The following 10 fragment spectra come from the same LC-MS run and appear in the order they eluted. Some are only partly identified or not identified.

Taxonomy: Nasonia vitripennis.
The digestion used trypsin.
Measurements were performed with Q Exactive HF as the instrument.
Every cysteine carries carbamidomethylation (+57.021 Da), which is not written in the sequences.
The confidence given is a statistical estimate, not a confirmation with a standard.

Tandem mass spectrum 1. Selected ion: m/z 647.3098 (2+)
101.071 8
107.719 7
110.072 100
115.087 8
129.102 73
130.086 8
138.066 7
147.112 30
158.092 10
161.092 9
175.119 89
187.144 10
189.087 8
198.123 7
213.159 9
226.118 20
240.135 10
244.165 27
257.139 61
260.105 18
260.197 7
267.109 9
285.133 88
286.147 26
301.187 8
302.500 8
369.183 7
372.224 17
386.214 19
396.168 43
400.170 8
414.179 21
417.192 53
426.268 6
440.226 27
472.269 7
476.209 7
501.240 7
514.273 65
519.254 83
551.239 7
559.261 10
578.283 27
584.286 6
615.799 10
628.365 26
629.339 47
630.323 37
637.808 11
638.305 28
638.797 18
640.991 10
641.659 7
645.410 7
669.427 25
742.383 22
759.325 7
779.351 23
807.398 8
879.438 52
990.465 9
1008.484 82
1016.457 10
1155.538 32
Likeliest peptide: HFEHIDQPNR isolated at M+1
Confidence in the match: high
Modified residues: none | Matched intensity: 56% | Taxon: Nasonia vitripennis | Neutral mass: 1292.605 Da (M+1 peak)
Ions assigned:
m/z 101.07: Imm-Q
m/z 110.07: Imm-H
m/z 158.09: y1-NH3
m/z 175.12: y1
m/z 198.12: int. QP-CO
m/z 226.12: int. QP
m/z 257.14: a2
m/z 267.11: int. EH
m/z 285.13: b2
m/z 369.18: y3-NH3
m/z 386.21: y3
m/z 396.17: b3-H2O
m/z 414.18: b3
m/z 440.23: y7²⁺
m/z 514.27: y4
m/z 551.24: b4
m/z 578.28: y9²⁺
m/z 637.81: parent-H2O²⁺
m/z 638.31: parent-NH3²⁺
m/z 742.38: y6
m/z 779.35: b6
m/z 879.44: y7
m/z 990.47: y8-H2O
m/z 1008.48: y8
m/z 1155.54: y9

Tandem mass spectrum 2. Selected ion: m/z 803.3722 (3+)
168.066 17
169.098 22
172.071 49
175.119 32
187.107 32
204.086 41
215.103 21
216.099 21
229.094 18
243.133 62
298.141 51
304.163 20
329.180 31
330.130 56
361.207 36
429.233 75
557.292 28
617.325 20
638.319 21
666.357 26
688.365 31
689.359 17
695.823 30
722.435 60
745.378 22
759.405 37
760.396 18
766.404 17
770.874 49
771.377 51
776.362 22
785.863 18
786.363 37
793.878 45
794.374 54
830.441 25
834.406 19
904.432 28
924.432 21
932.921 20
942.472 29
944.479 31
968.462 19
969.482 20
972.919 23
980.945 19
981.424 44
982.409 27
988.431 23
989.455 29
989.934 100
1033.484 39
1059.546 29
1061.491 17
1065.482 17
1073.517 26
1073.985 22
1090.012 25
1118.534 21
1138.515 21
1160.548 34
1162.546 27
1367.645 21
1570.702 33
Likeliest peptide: no peptide assigned
Neutral mass: 2407.095 Da

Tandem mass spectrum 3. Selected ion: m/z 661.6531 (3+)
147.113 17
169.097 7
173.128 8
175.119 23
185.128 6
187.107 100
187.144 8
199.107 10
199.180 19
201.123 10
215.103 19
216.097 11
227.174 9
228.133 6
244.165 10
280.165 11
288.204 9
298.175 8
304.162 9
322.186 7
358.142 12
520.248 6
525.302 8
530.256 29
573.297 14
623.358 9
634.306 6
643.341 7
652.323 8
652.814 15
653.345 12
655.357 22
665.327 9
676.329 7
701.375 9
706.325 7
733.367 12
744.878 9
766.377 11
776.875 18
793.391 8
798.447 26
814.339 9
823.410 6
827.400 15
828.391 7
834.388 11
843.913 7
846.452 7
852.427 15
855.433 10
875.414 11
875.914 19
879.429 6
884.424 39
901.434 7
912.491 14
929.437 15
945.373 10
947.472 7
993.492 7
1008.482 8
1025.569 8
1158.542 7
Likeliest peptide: DVNTSSIEKDLDKM[+15.9949]NEK isolated at M+1
Confidence in the match: fairly high
Modified residues: oxidation on M14 | Matched intensity: 36% | Taxon: Nasonia vitripennis | Neutral mass: 1981.937 Da (M+1 peak)
Ions assigned:
m/z 147.11: y1
m/z 187.11: a2
m/z 215.10: b2
m/z 665.33: y5
m/z 733.37: y12²⁺
m/z 744.88: y13-CH4SO²⁺
m/z 776.88: y13²⁺
m/z 827.40: y14²⁺
m/z 852.43: y15-CH4SO²⁺
m/z 875.41: y7-H2O
m/z 875.91: y15-NH3²⁺
m/z 884.42: y15²⁺
m/z 1008.48: y8

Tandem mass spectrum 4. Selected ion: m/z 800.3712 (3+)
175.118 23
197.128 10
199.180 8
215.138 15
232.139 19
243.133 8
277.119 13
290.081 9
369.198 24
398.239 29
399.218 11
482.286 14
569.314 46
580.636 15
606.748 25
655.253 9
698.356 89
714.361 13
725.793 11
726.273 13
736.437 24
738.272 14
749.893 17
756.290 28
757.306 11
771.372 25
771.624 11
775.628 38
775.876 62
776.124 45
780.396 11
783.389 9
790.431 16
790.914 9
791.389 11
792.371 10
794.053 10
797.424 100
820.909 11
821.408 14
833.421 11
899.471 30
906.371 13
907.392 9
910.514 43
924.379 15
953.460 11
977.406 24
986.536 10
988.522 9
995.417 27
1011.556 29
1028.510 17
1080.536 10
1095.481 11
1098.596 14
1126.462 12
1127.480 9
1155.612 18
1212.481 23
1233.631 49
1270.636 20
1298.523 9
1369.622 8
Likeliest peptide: ECLDHTPAAMDGSTLVESLHGR isolated at M+3
Confidence in the match: high
Modified residues: only the fixed ones | Matched intensity: 50% | Taxon: Nasonia vitripennis | Neutral mass: 2398.092 Da (M+3 peak)
Ions assigned:
m/z 175.12: y1
m/z 197.13: int. TL-H2O
m/z 215.14: int. TL
m/z 232.14: y2
m/z 290.08: b2
m/z 369.20: y3
m/z 399.22: y7²⁺
m/z 482.29: y4
m/z 569.31: y5
m/z 655.25: b5
m/z 698.36: y6
m/z 756.29: b6
m/z 780.40: y7-NH3
m/z 797.42: y7
m/z 820.91: y16²⁺
m/z 821.41: y16²⁺ M+1
m/z 906.37: b8-H2O
m/z 910.51: y8
m/z 924.38: b8
m/z 977.41: b9-H2O
m/z 995.42: b9
m/z 1011.56: y9
m/z 1098.60: y10
m/z 1126.46: b10
m/z 1155.61: y11
m/z 1270.64: y12
m/z 1298.52: b12

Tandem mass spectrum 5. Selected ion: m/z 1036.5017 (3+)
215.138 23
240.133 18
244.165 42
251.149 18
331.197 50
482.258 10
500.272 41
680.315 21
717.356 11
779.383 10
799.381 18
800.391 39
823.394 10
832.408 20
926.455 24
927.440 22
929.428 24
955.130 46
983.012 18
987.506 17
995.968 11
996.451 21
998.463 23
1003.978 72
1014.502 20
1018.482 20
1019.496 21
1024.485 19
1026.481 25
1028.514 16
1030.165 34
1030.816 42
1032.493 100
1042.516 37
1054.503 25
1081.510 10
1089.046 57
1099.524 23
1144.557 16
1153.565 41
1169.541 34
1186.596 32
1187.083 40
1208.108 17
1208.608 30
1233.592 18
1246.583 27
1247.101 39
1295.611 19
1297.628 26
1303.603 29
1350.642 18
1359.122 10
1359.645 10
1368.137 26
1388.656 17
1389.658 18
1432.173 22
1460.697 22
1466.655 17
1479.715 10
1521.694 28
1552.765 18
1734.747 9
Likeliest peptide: IEKENWELGPGPSAHYKDQFVSFDSPK isolated at M+2
Confidence in the match: high
Modified residues: none | Matched intensity: 60% | Taxon: Nasonia vitripennis | Neutral mass: 3106.483 Da (M+2 peak)
Ions assigned:
m/z 215.14: a2
m/z 244.17: y2
m/z 331.20: y3
m/z 482.26: b4-H2O
m/z 500.27: b4
m/z 680.32: y6
m/z 779.38: y7
m/z 799.38: y13²⁺
m/z 800.39: b6
m/z 823.39: b15²⁺
m/z 926.46: y8
m/z 929.43: b7
m/z 1003.98: y18²⁺
m/z 1024.49: b8-H2O
m/z 1026.48: b18²⁺
m/z 1030.17: parent-NH3³⁺
m/z 1032.49: y19²⁺
m/z 1042.52: b8
m/z 1054.50: y9
m/z 1081.51: b9-H2O
m/z 1089.05: y20²⁺
m/z 1099.52: b9
m/z 1144.56: y21-H2O²⁺
m/z 1153.57: y21²⁺
m/z 1169.54: y10
m/z 1246.58: y22²⁺
m/z 1297.63: y11
m/z 1303.60: y23²⁺
m/z 1350.64: b12
m/z 1359.12: y24-H2O²⁺
m/z 1359.65: y24-NH3²⁺
m/z 1368.14: y24²⁺
m/z 1432.17: y25²⁺
m/z 1460.70: y12

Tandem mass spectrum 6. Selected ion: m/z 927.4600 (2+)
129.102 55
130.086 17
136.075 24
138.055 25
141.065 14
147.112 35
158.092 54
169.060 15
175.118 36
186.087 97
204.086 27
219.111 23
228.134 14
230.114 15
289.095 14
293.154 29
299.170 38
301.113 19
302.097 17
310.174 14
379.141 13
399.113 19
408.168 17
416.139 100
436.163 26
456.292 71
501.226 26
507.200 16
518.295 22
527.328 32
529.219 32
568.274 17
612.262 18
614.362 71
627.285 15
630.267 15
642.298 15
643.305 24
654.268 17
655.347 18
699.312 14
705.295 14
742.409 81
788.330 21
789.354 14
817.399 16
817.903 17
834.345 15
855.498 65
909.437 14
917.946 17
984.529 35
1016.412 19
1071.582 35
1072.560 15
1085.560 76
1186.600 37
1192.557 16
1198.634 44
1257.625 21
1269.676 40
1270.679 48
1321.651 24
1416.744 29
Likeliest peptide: FAGCFALTEISHGTNVK isolated at M+2
Confidence in the match: high
Modified residues: only the fixed ones | Matched intensity: 29% | Neutral mass: 1852.905 Da (M+2 peak)
Ions assigned:
m/z 129.10: y1-H2O
m/z 130.09: y1-NH3
m/z 147.11: y1
m/z 219.11: b2
m/z 289.10: int. AGC
m/z 379.14: int. CFA
m/z 408.17: a4
m/z 436.16: b4
m/z 518.30: y5
m/z 654.27: b6
m/z 655.35: y6
m/z 817.40: y15²⁺
m/z 817.90: y15²⁺ M+1
m/z 917.95: parent-NH3²⁺
m/z 1085.56: y10
m/z 1198.63: y11
m/z 1269.68: y12
m/z 1270.68: y12 M+1
m/z 1416.74: y13

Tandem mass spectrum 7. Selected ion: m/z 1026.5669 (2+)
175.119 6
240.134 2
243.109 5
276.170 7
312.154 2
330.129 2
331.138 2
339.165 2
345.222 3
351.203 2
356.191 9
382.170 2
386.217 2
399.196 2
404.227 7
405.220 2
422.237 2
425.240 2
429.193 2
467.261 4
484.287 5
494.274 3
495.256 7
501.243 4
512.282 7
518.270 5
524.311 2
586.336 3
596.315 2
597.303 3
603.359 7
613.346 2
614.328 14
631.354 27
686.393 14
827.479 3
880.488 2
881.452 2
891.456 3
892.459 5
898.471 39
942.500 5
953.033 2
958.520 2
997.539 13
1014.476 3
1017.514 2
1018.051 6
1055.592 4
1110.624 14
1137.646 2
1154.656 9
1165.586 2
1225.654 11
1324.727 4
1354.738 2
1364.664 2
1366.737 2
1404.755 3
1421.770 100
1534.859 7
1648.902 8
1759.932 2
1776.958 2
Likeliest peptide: FKQNLPVDIVPDNQVAVR
Confidence in the match: high
Modified residues: none | Matched intensity: 83% | Neutral mass: 2051.119 Da
Ions assigned:
m/z 175.12: y1
m/z 243.11: int. QN
m/z 276.17: b2
m/z 312.15: int. PVD
m/z 345.22: y3
m/z 356.19: int. QNL
m/z 386.22: b3-H2O
m/z 404.23: b3
m/z 425.24: int. LPVD
m/z 484.29: int. KQNL
m/z 501.24: b4-NH3
m/z 518.27: b4
m/z 524.31: int. PVDIV
m/z 603.36: a5
m/z 613.35: b5-H2O
m/z 614.33: b5-NH3
m/z 631.35: b5
m/z 686.39: y6
m/z 827.48: b7
m/z 881.45: y8-NH3
m/z 898.47: y8
m/z 942.50: b8
m/z 953.03: y17²⁺
m/z 997.54: y9
m/z 1018.05: parent-NH3²⁺
m/z 1055.59: b9
m/z 1110.62: y10
m/z 1154.66: b10
m/z 1225.65: y11
m/z 1324.73: y12
m/z 1366.74: b12
m/z 1404.76: y13-NH3
m/z 1421.77: y13
m/z 1534.86: y14
m/z 1648.90: y15
m/z 1759.93: y16-NH3
m/z 1776.96: y16

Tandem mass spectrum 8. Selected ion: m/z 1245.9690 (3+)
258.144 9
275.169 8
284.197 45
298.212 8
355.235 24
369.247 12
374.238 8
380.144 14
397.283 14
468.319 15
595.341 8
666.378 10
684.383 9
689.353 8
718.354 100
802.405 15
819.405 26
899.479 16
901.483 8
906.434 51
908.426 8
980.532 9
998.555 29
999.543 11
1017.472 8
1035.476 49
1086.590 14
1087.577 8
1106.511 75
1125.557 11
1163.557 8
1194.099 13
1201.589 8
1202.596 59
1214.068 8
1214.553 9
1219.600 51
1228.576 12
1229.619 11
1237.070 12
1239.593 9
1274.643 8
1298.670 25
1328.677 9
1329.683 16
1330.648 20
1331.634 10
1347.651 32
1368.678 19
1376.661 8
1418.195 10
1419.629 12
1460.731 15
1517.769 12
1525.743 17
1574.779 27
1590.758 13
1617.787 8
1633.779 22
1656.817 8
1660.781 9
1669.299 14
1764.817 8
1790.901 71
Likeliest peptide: VAILASESQVSTTLEKDNSSVNLQLAESTPSCVQK isolated at M+2
Confidence in the match: high
Modified residues: only the fixed ones | Matched intensity: 70% | Taxon: Nasonia vitripennis | Neutral mass: 3734.885 Da (M+2 peak)
Ions assigned:
m/z 258.14: y2-NH3
m/z 275.17: y2
m/z 284.20: b3
m/z 298.21: int. AIL
m/z 355.24: int. LQL
m/z 369.25: int. AILA
m/z 374.24: y3
m/z 397.28: b4
m/z 468.32: b5
m/z 666.38: b7-H2O
m/z 684.38: b7
m/z 718.35: y6
m/z 819.41: y7
m/z 899.48: b9
m/z 906.43: y8
m/z 980.53: b10-H2O
m/z 998.56: b10
m/z 1017.47: y9-H2O
m/z 1035.48: y9
m/z 1106.51: y10
m/z 1194.10: b23²⁺
m/z 1201.59: y11-H2O
m/z 1202.60: y11-H2O M+1
m/z 1219.60: y11
m/z 1274.64: y23²⁺
m/z 1330.65: y12-NH3
m/z 1347.65: y12
m/z 1368.68: y25²⁺
m/z 1418.20: y26²⁺
m/z 1460.73: y13
m/z 1525.74: y28²⁺
m/z 1574.78: y14
m/z 1633.78: y30²⁺
m/z 1656.82: y15-NH3
m/z 1660.78: y31-NH3²⁺
m/z 1669.30: y31²⁺

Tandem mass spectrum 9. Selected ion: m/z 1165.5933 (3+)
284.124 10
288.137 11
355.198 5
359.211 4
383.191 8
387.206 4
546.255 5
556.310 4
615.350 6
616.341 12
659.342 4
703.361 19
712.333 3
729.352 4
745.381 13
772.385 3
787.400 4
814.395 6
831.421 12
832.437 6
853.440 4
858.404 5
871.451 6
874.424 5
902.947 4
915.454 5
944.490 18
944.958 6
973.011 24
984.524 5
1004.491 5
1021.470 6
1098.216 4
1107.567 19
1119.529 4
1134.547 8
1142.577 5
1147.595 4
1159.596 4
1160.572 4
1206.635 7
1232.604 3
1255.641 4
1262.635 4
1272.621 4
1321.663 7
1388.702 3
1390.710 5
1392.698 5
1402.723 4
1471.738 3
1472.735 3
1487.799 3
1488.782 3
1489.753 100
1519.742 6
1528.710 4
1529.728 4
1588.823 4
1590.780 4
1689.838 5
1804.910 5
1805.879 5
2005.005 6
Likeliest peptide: MGVVNDLEYLKQEGIDTVPADVYLQSPDSVAK isolated at M+1
Confidence in the match: high
Modified residues: none | Matched intensity: 62% | Taxon: Nasonia vitripennis | Neutral mass: 3493.758 Da (M+1 peak)
Ions assigned:
m/z 284.12: int. PAD
m/z 288.14: b3
m/z 359.21: a4
m/z 383.19: int. VPAD
m/z 387.21: b4
m/z 546.26: int. PADVY
m/z 659.34: int. PADVYL
m/z 703.36: y7
m/z 712.33: b7-NH3
m/z 729.35: b7
m/z 745.38: y14²⁺
m/z 814.40: y8-NH3
m/z 831.42: y8
m/z 858.40: b8
m/z 902.95: b16²⁺
m/z 944.96: b17-NH3²⁺
m/z 1021.47: b9
m/z 1107.57: y10
m/z 1134.55: b10
m/z 1206.64: y11
m/z 1262.64: b11
m/z 1321.66: y12
m/z 1390.71: b12
m/z 1392.70: y13
m/z 1471.74: y14-H2O
m/z 1472.74: y14-NH3
m/z 1489.75: y14
m/z 1519.74: b13
m/z 1588.82: y15
m/z 1689.84: b15
m/z 2005.01: b18

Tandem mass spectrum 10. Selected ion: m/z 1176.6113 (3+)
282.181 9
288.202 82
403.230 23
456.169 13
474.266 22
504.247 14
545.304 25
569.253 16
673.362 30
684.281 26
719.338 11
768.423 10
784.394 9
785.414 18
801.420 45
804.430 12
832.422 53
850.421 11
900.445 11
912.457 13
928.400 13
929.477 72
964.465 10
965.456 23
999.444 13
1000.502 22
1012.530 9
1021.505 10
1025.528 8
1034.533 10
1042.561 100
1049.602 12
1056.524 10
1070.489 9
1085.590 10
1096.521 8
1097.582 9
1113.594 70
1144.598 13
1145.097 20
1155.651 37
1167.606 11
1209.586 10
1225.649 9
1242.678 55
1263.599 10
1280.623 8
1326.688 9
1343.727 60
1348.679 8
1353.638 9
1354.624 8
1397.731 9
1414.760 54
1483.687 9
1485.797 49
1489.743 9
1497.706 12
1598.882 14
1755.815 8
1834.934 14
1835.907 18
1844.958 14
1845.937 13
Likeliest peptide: TNIKDM[+15.9949]IPALPDENIDMLAATSILQQQAADIR isolated at M+2
Confidence in the match: high
Modified residues: oxidation on M6 | Matched intensity: 75% | Taxon: Nasonia vitripennis | Neutral mass: 3526.812 Da (M+2 peak)
Ions assigned:
m/z 282.18: int. IPA
m/z 288.20: y2
m/z 403.23: y3
m/z 456.17: int. PDEN
m/z 474.27: y4
m/z 504.25: int. IKDM[+15.9949]
m/z 545.30: y5
m/z 569.25: int. PDENI
m/z 673.36: y6
m/z 684.28: int. PDENID
m/z 719.34: b6
m/z 768.42: b7-CH4SO
m/z 784.39: y7-NH3
m/z 801.42: y7
m/z 804.43: a7
m/z 832.42: b7
m/z 912.46: b8-NH3
m/z 929.48: b8
m/z 964.47: b17²⁺
m/z 1000.50: b9
m/z 1025.53: y9-NH3
m/z 1042.56: y9
m/z 1049.60: b10-CH4SO
m/z 1056.52: b19²⁺
m/z 1113.59: b10
m/z 1155.65: y10
m/z 1225.65: y11-NH3
m/z 1242.68: y11
m/z 1326.69: y12-NH3
m/z 1343.73: y12
m/z 1397.73: y13-NH3
m/z 1414.76: y13
m/z 1485.80: y14
m/z 1598.88: y15
m/z 1844.96: y17